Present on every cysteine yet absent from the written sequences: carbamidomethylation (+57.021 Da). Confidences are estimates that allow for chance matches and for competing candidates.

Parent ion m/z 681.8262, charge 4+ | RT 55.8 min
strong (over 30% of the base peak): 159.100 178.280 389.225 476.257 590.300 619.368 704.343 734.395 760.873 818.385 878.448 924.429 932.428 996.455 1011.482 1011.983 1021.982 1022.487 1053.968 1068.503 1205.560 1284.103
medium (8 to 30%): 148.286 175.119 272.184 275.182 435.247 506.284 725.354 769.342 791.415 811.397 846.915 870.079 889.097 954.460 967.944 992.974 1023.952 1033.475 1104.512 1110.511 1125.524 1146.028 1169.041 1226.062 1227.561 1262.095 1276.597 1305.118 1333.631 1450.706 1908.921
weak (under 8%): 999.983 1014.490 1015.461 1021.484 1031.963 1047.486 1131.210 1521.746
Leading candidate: TRNSNNNNTATAM(+15.99)GGRPGSGDLAYLR
P(correct): 0.99
Mods: oxidation on M13
Calculated monoisotopic mass: 2723.2794 Da
Precursor mass error: -1.4 ppm
Cleavages seen: 20 of 25
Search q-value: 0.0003
Protein: Inner nuclear membrane protein Man1 (Lemd3, Q9WU40)
Location: 72-97
Observed mass: 2723.276 Da
Residues the ladder does not order: T1-R2, M13-G15, R16-G18
Assigned peaks:
* 159.100 = z1
* 175.119 = y1
* 272.184 = z2
* 275.182 = c2
* 389.225 = c3
* 435.247 = z3
* 476.257 = c4
* 506.284 = z4
* 590.300 = c5
* 619.368 = z5
* 704.343 = c6
* 725.354 = z14²⁺
* 734.395 = z6
* 760.873 = z15²⁺
* 769.342 = c15²⁺
* 791.415 = z7
* 811.397 = z16²⁺
* 818.385 = c7
* 846.915 = z17²⁺
* 878.448 = z8
* 924.429 = c18²⁺
* 932.428 = c8
* 954.460 = z19²⁺
* 967.944 = c19²⁺
* 996.455 = c20²⁺
* 1011.482 = z20²⁺
* 1011.983 = z20²⁺ 13C
* 1033.475 = c9
* 1053.968 = c21²⁺
* 1068.503 = z21²⁺
* 1104.512 = c10
* 1110.511 = c22²⁺
* 1125.524 = z22²⁺
* 1146.028 = c23²⁺
* 1169.041 = z23²⁺
* 1205.560 = c11
* 1226.062 = z24²⁺
* 1227.561 = c24²⁺
* 1276.597 = c12
* 1284.103 = c25²⁺
* 1450.706 = z14+H
* 1521.746 = z15+H
* 1908.921 = z19+H

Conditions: Derived from Mus musculus. Sample details: material: hippocampal synaptosomes; treatment: DSSO cross-linking. The digesting enzyme was trypsin. Mass spectrometer: LTQ Orbitrap. Fragmentation method: ETD.